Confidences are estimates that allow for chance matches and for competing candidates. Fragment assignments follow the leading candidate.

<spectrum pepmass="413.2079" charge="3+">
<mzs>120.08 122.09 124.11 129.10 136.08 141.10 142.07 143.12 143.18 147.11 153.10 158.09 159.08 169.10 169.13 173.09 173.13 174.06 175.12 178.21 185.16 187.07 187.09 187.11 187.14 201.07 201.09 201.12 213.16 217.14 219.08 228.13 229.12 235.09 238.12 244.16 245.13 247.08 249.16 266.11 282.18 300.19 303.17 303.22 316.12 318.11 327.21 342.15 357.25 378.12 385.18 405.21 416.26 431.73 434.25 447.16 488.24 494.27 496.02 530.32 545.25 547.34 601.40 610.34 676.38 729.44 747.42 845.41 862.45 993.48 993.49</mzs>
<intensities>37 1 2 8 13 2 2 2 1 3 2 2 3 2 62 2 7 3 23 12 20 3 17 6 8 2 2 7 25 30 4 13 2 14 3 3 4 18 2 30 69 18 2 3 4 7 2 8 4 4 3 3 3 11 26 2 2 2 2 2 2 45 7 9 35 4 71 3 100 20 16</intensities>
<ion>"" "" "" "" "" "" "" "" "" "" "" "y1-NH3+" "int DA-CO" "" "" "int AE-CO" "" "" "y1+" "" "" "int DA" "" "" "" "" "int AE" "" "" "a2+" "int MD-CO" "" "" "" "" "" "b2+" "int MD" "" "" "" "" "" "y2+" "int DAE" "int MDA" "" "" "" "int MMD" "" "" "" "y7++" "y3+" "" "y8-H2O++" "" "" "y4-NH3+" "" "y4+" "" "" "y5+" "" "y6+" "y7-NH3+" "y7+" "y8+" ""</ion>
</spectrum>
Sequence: LMMDAEIMKR
Confidence: 99%
Modified residues: none | Elemental formula: C51H92N14O15S3 | Monoisotopic mass: 1236.6029 Da | Explained intensity: 48% | Cleavages seen: 8 of 9 | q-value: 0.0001 | Precursor neutral mass: 1236.602 Da | Order not fixed by the main ion series: L1-M2

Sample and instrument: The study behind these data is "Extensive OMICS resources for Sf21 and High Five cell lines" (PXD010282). Species in the dataset: Spodoptera frugiperda and Trichoplusia ni. Sample details: strain: High Five; material: cells; extract: tryptic peptides, high pH reversed-phase prefractionated; method: MaxQuant Andromeda peak list, HCD FTMS. The proteins were cleaved with trypsin. The software merged each recognised isotope cluster into one peak at charge 1.